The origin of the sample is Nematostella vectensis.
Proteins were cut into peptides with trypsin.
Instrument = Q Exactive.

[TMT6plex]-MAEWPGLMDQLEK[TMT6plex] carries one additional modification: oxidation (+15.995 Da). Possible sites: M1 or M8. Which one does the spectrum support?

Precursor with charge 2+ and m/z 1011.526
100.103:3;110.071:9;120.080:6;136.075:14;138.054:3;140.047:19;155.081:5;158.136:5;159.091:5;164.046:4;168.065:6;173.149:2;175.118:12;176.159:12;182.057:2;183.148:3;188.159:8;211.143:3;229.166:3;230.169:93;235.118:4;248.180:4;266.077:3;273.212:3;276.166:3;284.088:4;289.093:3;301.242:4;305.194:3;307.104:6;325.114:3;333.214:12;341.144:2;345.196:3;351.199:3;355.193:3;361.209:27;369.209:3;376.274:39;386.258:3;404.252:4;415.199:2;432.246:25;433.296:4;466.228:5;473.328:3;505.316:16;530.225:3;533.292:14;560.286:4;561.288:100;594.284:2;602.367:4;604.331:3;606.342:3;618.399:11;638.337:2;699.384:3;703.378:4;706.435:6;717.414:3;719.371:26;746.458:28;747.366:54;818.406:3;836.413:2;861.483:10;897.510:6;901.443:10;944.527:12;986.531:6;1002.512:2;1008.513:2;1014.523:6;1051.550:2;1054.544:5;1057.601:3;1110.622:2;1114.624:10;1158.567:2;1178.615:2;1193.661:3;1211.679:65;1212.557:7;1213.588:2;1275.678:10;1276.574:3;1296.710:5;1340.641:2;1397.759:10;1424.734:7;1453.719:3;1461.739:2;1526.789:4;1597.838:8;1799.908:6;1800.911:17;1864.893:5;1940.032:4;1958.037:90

The modification must be on M8, not on M1, to fit b1 at 361.209, b3 at 561.288 and b4 at 747.366. The position is M8, as in [TMT6plex]-MAEWPGLM[Oxidation]DQLEK[TMT6plex].

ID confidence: secure, 99%
Annotated peaks: 159.09 -> immonium W, 230.17 -> intact tag, 333.21 -> a1, 361.21 -> b1, 376.27 -> y1, 404.25 -> a2, 415.20 -> int PGLM[Oxidation], 432.25 -> b2, 505.32 -> y2, 530.23 -> int PGLM[Oxidation]D, 533.29 -> a3, 561.29 -> b3, 606.34 -> y9-CH4SO^2, 618.40 -> y3, 638.34 -> y9^2, 719.37 -> a4, 746.46 -> y4, 747.37 -> b4, 861.48 -> y5, 901.44 -> b6, 986.53 -> a7, 1002.51 -> parent-H2O^2, 1008.51 -> y6, 1014.52 -> b7, 1057.60 -> y7-CH4SO, 1114.62 -> y8-CH4SO, 1178.62 -> y8, 1211.68 -> y9-CH4SO, 1275.68 -> y9, 1276.57 -> b9, 1340.64 -> b10-CH4SO, 1397.76 -> y10-CH4SO, 1453.72 -> b11-CH4SO, 1526.79 -> y11-CH4SO, 1597.84 -> y12-CH4SO